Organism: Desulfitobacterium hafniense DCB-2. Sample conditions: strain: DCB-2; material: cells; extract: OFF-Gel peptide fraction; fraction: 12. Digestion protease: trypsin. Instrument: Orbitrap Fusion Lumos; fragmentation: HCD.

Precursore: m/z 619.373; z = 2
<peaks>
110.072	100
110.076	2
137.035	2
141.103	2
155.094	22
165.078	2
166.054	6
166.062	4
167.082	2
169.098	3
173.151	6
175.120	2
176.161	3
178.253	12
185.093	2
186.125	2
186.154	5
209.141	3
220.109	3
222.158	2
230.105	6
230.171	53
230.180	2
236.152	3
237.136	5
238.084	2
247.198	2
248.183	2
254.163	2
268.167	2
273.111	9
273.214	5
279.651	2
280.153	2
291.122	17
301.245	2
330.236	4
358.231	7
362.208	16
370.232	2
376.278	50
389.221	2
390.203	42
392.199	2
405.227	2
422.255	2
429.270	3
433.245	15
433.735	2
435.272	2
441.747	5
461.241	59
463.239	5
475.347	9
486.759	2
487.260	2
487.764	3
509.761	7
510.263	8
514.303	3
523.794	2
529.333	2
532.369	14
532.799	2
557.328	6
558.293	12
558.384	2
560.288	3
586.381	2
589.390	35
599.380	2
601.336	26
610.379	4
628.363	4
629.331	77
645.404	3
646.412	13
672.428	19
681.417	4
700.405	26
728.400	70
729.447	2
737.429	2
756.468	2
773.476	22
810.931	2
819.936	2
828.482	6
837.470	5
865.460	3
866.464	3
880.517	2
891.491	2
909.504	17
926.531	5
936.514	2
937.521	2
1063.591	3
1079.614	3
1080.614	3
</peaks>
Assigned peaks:
230.171,intact tag
376.278,y1
358.231,b1
557.328,b3
681.417,y4
330.236,a1
610.379,y3
628.363,b4
429.270,b2
529.333,a3
880.517,y6
Suggested sequence: (tmt)-QAQAYAK(tmt) [fairly high, 90%]
PTMs: a TMT 6/10/11-plex tag on the N-terminus and a TMT 6/10/11-plex tag on K7 | Monoisotopic mass: 1236.7232 Da | Cleavages seen: 5 of 6 | From protein: ATPase (Dhaf_3829, B8FRT5) | Position in protein: 113-119 | Species: Desulfitobacterium hafniense | Precursor neutral mass: 1236.731 Da | Residues the ladder does not order: Y5-A6